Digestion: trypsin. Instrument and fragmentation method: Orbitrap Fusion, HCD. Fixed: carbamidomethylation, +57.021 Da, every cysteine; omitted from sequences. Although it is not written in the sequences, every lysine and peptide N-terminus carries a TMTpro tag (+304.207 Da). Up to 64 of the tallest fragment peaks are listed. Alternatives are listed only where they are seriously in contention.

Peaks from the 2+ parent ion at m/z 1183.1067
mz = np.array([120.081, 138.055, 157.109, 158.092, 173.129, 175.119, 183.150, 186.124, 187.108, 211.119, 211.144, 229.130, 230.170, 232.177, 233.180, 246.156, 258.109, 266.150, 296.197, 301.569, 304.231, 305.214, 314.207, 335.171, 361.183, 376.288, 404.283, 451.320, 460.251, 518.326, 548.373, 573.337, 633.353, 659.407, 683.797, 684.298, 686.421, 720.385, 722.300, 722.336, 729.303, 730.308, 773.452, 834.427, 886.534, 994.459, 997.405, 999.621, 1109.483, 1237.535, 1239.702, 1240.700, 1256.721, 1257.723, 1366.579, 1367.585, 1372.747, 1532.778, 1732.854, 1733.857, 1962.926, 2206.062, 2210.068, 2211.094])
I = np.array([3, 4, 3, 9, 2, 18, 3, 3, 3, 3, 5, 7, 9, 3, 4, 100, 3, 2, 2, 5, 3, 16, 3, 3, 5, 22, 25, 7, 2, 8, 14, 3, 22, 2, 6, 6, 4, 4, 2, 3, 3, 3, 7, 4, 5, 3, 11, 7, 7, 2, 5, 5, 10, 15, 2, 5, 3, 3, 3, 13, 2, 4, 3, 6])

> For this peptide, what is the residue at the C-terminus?
R, arginine.

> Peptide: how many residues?
Peptide length = 18 residues.

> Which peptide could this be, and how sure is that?
1. VNDSNCDQELLSLLVDAR (99%)

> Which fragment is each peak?
157.109: y1-H2O
158.092: y1-NH3
175.119: y1
229.130: y2-NH3
246.156: y2
258.109: int QE
296.197: int LLS-H2O
305.214: whole tag
314.207: int LLS
361.183: y3
376.288: a1
404.283: b1
460.251: y4
518.326: b2
573.337: y5
633.353: b3
686.421: y6
720.385: b4
773.452: y7
834.427: b5
886.534: y8
994.459: b6
999.621: y9
1109.483: b7
1237.535: b8
1239.702: y11-NH3
1240.700: y11-NH3 iso1
1256.721: y11
1257.723: y11 iso1
1366.579: b9
1732.854: y15

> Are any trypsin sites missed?
None were missed.

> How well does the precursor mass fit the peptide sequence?
The computed m/z is 1183.1031; the error is therefore +3.1 ppm.

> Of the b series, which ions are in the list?
b1, b2, b3, b4, b5, b6, b7, b8 and b9.

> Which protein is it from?
NBAS subunit of NRZ tethering complex (Nbas, F1M0U5), residues 2303 to 2320 (not unique: other genes encoding it, 1).